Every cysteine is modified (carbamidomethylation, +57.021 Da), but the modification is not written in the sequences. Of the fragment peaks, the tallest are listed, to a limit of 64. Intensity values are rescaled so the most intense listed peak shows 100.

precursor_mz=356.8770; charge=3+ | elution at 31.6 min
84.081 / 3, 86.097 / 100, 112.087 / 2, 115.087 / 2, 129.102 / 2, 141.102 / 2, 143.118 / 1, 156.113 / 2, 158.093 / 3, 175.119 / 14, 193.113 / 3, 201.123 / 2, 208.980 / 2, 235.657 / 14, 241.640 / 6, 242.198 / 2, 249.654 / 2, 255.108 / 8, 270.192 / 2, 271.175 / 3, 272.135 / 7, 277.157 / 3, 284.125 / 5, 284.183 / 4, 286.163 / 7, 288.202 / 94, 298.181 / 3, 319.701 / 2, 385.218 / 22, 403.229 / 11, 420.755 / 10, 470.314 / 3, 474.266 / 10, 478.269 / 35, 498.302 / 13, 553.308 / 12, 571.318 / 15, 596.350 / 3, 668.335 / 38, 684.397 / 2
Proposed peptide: IDRIPADLR, 99%
Error: +0.4 ppm | Bonds covered: 8 of 8 | Precursor neutral mass: 1067.609 Da | Stretches of unproven order: none
Peak labels: 175.119 is y(1); 288.202 is y(2); 403.229 is y(3); 474.266 is y(4); 571.318 is y(5); 286.163 is y(5) 2+; 684.397 is y(6); 420.755 is y(7) 2+; 478.269 is y(8) 2+; 385.218 is b(3); 193.113 is b(3) 2+; 498.302 is b(4); 249.654 is b(4) 2+; 298.181 is b(5) 2+; 158.093 is y(1)-NH3; 270.192 is y(2)-H2O; 271.175 is y(2)-NH3; 553.308 is y(5)-H2O; 277.157 is y(5)-H2O 2+; 201.123 is a(2); 272.135 is DR internal; 284.125 is PAD internal; 86.097 is imm L/I; 112.087 is imm R-NH3

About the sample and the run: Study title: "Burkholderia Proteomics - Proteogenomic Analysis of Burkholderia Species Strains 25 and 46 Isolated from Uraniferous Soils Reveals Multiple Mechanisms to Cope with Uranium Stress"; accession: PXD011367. Material from Burkholderia sp. H5.7(2011) was analysed. Digest: trypsin. Which instrument? Q Exactive.